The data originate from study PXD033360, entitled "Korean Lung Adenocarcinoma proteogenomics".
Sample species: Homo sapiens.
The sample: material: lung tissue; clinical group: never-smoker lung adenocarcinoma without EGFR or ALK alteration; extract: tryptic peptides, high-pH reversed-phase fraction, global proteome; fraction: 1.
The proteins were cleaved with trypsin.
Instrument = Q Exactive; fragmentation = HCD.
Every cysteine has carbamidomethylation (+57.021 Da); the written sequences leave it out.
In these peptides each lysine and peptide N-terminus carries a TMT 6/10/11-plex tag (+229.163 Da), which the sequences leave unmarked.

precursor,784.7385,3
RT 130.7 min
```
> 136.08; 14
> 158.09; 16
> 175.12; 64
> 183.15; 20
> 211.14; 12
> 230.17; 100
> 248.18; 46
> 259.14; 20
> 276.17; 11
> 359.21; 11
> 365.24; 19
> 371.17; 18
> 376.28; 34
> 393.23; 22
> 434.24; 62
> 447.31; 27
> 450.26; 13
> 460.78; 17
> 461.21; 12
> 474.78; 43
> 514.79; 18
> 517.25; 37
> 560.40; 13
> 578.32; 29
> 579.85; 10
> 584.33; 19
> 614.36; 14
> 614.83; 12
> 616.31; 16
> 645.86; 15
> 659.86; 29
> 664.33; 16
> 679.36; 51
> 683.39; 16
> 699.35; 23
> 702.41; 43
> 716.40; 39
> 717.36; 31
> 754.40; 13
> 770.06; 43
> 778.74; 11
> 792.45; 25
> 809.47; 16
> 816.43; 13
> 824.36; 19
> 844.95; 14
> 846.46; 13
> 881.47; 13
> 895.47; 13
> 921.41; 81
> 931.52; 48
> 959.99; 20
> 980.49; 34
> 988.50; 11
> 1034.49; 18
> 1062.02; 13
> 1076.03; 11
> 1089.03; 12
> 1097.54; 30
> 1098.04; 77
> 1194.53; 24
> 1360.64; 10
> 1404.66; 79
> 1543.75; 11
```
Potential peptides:
#1 YGQTIRPICLPCTEGTTR - 99%
Mods: only the fixed ones; Formula: C97[13C]4H167N28[15N]O31S2; Theoretical neutral mass: 2351.1929 Da; Precursor mass error: +0.3 ppm; Matched intensity: 62%; Bonds covered: 16 of 17; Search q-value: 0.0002; Species: Homo sapiens; Observed mass: 2351.194 Da; Order not fixed by the main ion series: P7-I8
Labelled peaks:
| m/z | ion |
|---|---|
| 136.08 | imm(Y) |
| 158.09 | y(1)-NH3 |
| 175.12 | y(1) |
| 183.15 | int. PI-CO |
| 211.14 | int. PI |
| 230.17 | cleaved tag |
| 259.14 | y(2)-NH3 |
| 276.17 | y(2) |
| 365.24 | a(1) |
| 371.17 | int. PIC |
| 393.23 | b(1) |
| 434.24 | y(4) |
| 450.26 | b(2) |
| 461.21 | y(8)^2 |
| 474.78 | b(6)^2 |
| 514.79 | b(7)-NH3^2 |
| 578.32 | b(3) |
| 579.85 | b(8)^2 |
| 659.86 | b(9)^2 |
| 664.33 | y(6) |
| 679.36 | b(4) |
| 716.40 | b(10)^2 |
| 778.74 | parent-H2O^3 |
| 792.45 | b(5) |
| 824.36 | y(7) |
| 844.95 | b(12)^2 |
| 895.47 | b(13)^2 |
| 921.41 | y(8) |
| 931.52 | b(6)-NH3 |
| 959.99 | b(14)^2 |
| 980.49 | y(17)^2 |
| 988.50 | b(15)^2 |
| 1034.49 | y(9) |
| 1194.53 | y(10) |
| 1404.66 | y(12) |
| 1543.75 | y(13)-NH3 |